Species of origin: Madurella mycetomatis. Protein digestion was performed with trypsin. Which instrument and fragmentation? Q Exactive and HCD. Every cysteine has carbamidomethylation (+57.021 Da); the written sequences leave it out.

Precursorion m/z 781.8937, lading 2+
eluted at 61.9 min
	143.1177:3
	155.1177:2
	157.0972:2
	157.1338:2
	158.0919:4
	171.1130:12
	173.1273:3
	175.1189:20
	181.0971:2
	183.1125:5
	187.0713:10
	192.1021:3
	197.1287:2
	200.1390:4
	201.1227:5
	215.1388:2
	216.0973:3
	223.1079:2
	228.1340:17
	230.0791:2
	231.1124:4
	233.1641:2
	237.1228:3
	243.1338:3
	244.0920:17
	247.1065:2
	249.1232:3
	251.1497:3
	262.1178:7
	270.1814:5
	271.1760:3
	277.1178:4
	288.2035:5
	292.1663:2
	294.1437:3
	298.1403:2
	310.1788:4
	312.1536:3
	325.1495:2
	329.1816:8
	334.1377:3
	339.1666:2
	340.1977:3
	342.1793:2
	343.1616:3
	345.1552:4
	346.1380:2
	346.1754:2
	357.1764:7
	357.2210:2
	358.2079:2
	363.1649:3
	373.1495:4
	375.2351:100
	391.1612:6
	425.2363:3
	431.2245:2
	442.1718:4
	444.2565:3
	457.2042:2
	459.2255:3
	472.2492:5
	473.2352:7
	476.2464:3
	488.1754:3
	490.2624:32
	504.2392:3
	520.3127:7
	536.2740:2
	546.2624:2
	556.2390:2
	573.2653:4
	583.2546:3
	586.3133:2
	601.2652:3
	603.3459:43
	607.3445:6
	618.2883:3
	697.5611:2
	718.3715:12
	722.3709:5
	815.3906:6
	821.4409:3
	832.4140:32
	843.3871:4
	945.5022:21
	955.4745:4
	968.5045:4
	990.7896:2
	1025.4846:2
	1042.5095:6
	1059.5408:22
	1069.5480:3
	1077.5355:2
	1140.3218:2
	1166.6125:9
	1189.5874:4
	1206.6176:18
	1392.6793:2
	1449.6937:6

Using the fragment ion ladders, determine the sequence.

From precursor m/z 781.8937 and charge 2+, the neutral mass comes to 1561.773 Da.

The y-ion series, read from the C-terminus, with a start of 19.018 (water plus a proton):
y1 175.1189: +156.1011 = R
y2 288.2035: +113.0846 = L/I
y3 375.2351: +87.0316 = S
y4 490.2624: +115.0273 = possibly D
y5 603.3459: +113.0835 = L/I
y6 718.3715: +115.0256 = D
y7 832.4140: +114.0425 = N
y8 945.5022: +113.0882 = L/I
y9 1059.5408: +114.0386 = N
y10 1206.6176: +147.0768 = F
y(n) 1392.6793: +186.0617 = a gap consistent with W, or A + D, or E + G
y(n) 1449.6937: +57.0144 = G
Spacing between the final y ion and MH+: 113.09 = L/I

Series: b; read from: N-terminus; start: a proton (1.007):
b2 171.1130: +170.1057 = a gap consistent with A + V, or G + L/I
b3 228.1340: +57.0210 = G
b4 357.1764: +129.0424 = E
b5 504.2392: +147.0628 = F
b6 618.2883: +114.0491 = N

Combined: LGGEFNLNDL(115.0273 Da)SLR. These steps give only the mass of each gap. Leu and Ile weigh the same, so both are written L.

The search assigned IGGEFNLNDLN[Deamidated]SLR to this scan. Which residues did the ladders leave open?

N[Deamidated] accounts for the 115.0273 gap (calc. 115.027).
The peptide's calculated mass is 1561.774 Da.

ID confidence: very high
Fragment matches: 143.1177 = a2, 158.0919 = y1-NH3, 171.1130 = b2, 173.1273 = int. SL-CO, 175.1189 = y1, 183.1125 = int. SL-H2O, 187.0713 = int. GE, 200.1390 = a3, 201.1227 = int. SL, 228.1340 = b3, 230.0791 = int. ND, 244.0920 = int. GGE, 249.1232 = int. EF-CO, 262.1178 = int. FN, 271.1760 = y2-NH3, 277.1178 = int. EF, 288.2035 = y2, 329.1816 = a4, 334.1377 = int. GEF, 339.1666 = b4-H2O, 342.1793 = int. NLN, 343.1616 = int. LND, 357.1764 = b4, 357.2210 = y3-H2O, 358.2079 = y3-NH3, 373.1495 = int. EFN-H2O, 375.2351 = y3, 391.1612 = int. EFN, 457.2042 = int. NLND, 472.2492 = y4-H2O, 473.2352 = y4-NH3, 490.2624 = y4, 504.2392 = b5, 586.3133 = y5-NH3, 601.2652 = b6-NH3, 603.3459 = y5, 618.2883 = b6, 718.3715 = y6, 815.3906 = y7-NH3, 832.4140 = y7, 945.5022 = y8, 1042.5095 = y9-NH3, 1059.5408 = y9, 1189.5874 = y10-NH3, 1206.6176 = y10, 1392.6793 = y12, 1449.6937 = y13